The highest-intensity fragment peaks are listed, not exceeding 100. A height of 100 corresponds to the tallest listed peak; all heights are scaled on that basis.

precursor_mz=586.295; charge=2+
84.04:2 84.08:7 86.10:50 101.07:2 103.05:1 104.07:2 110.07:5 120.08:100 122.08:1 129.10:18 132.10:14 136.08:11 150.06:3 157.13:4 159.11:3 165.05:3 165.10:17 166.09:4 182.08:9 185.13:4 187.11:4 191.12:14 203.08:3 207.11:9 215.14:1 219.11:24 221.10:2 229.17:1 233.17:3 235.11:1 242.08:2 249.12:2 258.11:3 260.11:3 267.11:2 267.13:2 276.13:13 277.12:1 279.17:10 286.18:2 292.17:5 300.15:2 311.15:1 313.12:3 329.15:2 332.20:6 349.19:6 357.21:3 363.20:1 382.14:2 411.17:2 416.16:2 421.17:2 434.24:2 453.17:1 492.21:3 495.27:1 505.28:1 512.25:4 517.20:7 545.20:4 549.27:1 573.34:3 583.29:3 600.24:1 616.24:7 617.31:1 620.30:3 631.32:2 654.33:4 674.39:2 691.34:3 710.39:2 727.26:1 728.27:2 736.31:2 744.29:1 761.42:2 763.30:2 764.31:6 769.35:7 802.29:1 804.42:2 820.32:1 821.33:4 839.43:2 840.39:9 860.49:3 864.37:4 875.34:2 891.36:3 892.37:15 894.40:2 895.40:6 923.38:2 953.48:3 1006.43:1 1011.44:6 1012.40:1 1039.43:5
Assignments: 150.06: y1 +M, 221.10: y2 +A, 349.19: y3 +K, 512.25: y4 +Y, 583.29: y5 +A, 654.33: y6 +A, 769.35: y7 +D, 840.39: y8 +A, 953.48: y9 +I, 219.11: b2 +FA, 332.20: b3 +I, 203.08: y2-H2O, 191.12: a2, 157.13: internal AI-CO, 185.13: internal AI, 207.11: internal AY-CO, 235.11: internal AY, 258.11: internal ADA, 292.17: internal YK, 300.15: internal IAD, 329.15: internal ADAA, 363.20: internal AYK, 421.17: internal DAAY, 434.24: internal AAYK, 84.08: Imm-K-NH3, 86.10: Imm-L/I, 120.08: Imm-F, 136.08: Imm-Y
Sequences that fit: {"FAIADAAYKAM": 0.99}
Molecular formula: C54H82N12O15S
Intensity explained: 53%
Source protein: Unconventional myosin-Id (MYO1D, O94832)
Position in protein: 79-89
Organism: Homo sapiens
Residues the ladder does not order: F1-A2
Likely co-fragmented peptide: VSFEGKIVMY, 2+, precursor 586.81. Ions: 182.08: y1, 187.11: b2, 313.12: y2, 710.39: y6, 761.42: b7, 839.43: y7, 860.49: b8

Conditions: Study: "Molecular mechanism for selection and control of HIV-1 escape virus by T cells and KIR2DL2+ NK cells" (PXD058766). Species in the dataset: Homo sapiens and Human immunodeficiency virus 1. The study examines how HLA-C*12:02-restricted CD8+ T cells select an HIV-1 Pol escape mutant (PolV472A) and how KIR2DL2+ NK cells recognise cells infected with it. HLA class I immunopeptidomes were profiled from CD4.221-C*12:02 cells infected with wild-type NL4-3 or the PolV472A mutant virus, each sample split into odd and even HPLC fraction pools. The sample: strain: CD4.221-C*12:02; material: B lymphoblastoid cells; treatment: HIV-1 NL4-3 PolV472A infection; genotype: virus Pol V472A mutant; time: 3 days post infection; extract: HLA class I peptides (W6/32 immunoprecipitation); fraction: odd fraction pool. Protease treatment was omitted before the peptides were measured. The instrument used was Q Exactive HF.